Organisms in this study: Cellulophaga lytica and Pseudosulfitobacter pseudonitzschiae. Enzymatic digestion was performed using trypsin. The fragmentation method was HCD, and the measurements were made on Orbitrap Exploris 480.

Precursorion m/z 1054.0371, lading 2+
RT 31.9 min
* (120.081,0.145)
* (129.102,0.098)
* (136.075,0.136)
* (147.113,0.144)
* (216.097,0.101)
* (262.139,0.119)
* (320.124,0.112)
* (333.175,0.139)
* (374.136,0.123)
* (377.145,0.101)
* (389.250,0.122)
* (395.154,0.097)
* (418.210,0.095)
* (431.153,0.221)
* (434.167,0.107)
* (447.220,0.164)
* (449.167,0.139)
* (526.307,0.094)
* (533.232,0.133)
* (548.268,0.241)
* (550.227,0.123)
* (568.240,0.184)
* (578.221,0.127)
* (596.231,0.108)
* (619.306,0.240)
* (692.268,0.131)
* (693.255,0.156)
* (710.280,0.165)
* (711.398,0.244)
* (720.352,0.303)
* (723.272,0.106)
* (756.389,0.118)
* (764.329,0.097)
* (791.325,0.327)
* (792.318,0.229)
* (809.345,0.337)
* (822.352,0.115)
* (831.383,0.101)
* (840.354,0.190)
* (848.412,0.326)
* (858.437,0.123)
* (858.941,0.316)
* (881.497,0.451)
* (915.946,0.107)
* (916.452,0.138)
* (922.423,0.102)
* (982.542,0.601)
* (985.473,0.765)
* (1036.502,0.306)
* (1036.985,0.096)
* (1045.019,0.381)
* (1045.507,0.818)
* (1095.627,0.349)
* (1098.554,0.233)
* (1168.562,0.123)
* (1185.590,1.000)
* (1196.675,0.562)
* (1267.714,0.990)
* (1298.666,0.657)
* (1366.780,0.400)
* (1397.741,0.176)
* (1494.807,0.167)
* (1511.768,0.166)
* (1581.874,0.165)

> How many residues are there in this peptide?
Number of residues: 20.

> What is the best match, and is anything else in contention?
GSYSMSQVATLTGINAHTLR, probability 0.99

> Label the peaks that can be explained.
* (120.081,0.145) [unassigned]
* (129.102,0.098) [unassigned]
* (136.075,0.136) [Imm-Y]
* (147.113,0.144) [unassigned]
* (216.097,0.101) [unassigned]
* (262.139,0.119) [unassigned]
* (320.124,0.112) [unassigned]
* (333.175,0.139) [unassigned]
* (374.136,0.123) [unassigned]
* (377.145,0.101) [b4-H2O]
* (389.250,0.122) [y3]
* (395.154,0.097) [b4]
* (418.210,0.095) [unassigned]
* (431.153,0.221) [unassigned]
* (434.167,0.107) [unassigned]
* (447.220,0.164) [unassigned]
* (449.167,0.139) [unassigned]
* (526.307,0.094) [y4]
* (533.232,0.133) [unassigned]
* (548.268,0.241) [unassigned]
* (550.227,0.123) [unassigned]
* (568.240,0.184) [unassigned]
* (578.221,0.127) [unassigned]
* (596.231,0.108) [unassigned]
* (619.306,0.240) [unassigned]
* (692.268,0.131) [unassigned]
* (693.255,0.156) [unassigned]
* (710.280,0.165) [unassigned]
* (711.398,0.244) [y6]
* (720.352,0.303) [unassigned]
* (723.272,0.106) [b7-H2O]
* (756.389,0.118) [unassigned]
* (764.329,0.097) [unassigned]
* (791.325,0.327) [unassigned]
* (792.318,0.229) [unassigned]
* (809.345,0.337) [unassigned]
* (822.352,0.115) [b8-H2O]
* (831.383,0.101) [unassigned]
* (840.354,0.190) [b8]
* (848.412,0.326) [unassigned]
* (858.437,0.123) [unassigned]
* (858.941,0.316) [unassigned]
* (881.497,0.451) [y8]
* (915.946,0.107) [unassigned]
* (916.452,0.138) [unassigned]
* (922.423,0.102) [unassigned]
* (982.542,0.601) [y9]
* (985.473,0.765) [unassigned]
* (1036.502,0.306) [unassigned]
* (1036.985,0.096) [unassigned]
* (1045.019,0.381) [prec-H2O++]
* (1045.507,0.818) [unassigned]
* (1095.627,0.349) [y10]
* (1098.554,0.233) [unassigned]
* (1168.562,0.123) [unassigned]
* (1185.590,1.000) [unassigned]
* (1196.675,0.562) [y11]
* (1267.714,0.990) [y12]
* (1298.666,0.657) [unassigned]
* (1366.780,0.400) [y13]
* (1397.741,0.176) [unassigned]
* (1494.807,0.167) [unassigned]
* (1511.768,0.166) [unassigned]
* (1581.874,0.165) [y15]